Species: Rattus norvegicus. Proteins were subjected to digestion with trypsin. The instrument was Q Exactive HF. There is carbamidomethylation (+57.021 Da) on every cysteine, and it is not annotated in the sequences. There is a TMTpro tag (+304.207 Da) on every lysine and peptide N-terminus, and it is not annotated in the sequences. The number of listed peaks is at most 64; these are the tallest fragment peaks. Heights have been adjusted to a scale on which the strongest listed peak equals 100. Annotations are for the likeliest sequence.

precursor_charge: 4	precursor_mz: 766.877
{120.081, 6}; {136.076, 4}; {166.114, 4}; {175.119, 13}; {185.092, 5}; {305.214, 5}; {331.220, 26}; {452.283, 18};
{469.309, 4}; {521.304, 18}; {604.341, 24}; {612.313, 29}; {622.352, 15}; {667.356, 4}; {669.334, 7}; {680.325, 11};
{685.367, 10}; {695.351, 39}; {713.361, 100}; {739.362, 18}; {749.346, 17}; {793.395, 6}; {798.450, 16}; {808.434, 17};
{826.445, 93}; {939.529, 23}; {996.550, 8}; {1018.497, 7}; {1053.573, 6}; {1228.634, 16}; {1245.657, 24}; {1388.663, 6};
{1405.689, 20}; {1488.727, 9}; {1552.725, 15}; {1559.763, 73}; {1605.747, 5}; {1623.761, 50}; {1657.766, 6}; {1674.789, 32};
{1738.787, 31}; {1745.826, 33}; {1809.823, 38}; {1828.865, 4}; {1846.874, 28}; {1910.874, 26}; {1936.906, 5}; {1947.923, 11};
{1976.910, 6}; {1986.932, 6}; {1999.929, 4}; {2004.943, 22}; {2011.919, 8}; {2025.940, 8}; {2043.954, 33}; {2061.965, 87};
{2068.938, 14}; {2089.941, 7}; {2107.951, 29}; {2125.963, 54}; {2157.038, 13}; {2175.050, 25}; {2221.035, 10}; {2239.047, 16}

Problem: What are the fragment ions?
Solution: immonium F at 120.08 | y_2 2+ at 166.11 | y_1 at 175.12 | intact tag at 305.21 | y_2 at 331.22 | b_1 at 452.28 | b_2 at 612.31 | a_3 at 685.37 | b_3-H2O at 695.35 | b_3 at 713.36 | y_6 at 793.40 | a_4 at 798.45 | b_4-H2O at 808.43 | b_4 at 826.45 | b_5 at 939.53 | b_6 at 996.55 | y_8-NH3 at 1018.50 | b_7 at 1053.57 | y_10-NH3 at 1228.63 | y_10 at 1245.66 | y_11-NH3 at 1388.66 | y_11 at 1405.69 | y_12-CH4SO at 1488.73 | y_12 at 1552.73 | y_13-CH4SO at 1559.76 | y_13-H2O at 1605.75 | y_13 at 1623.76 | y_14-CH4SO at 1674.79 | y_14 at 1738.79 | y_15-CH4SO at 1745.83 | y_15 at 1809.82 | y_16-CH4SO at 1846.87 | y_16 at 1910.87 | y_17-CH4SO at 1947.92 | y_18-CH4SO at 2004.94 | y_17 at 2011.92 | y_19-CH4SO at 2061.97 | y_18 at 2068.94 | y_19-H2O at 2107.95 | y_19 at 2125.96 | y_20-CH4SO at 2175.05 | y_20-H2O at 2221.04 | y_20 at 2239.05

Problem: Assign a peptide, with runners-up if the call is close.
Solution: {"FCTLLGGTTADAM(+15.99)CPILEFEADRR": 0.99}

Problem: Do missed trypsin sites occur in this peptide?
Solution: 1 skipped, after R23.

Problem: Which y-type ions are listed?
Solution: y1, y2, y6, y10, y11, y12, y13, y14, y15, y16, y17, y18, y19 and y20.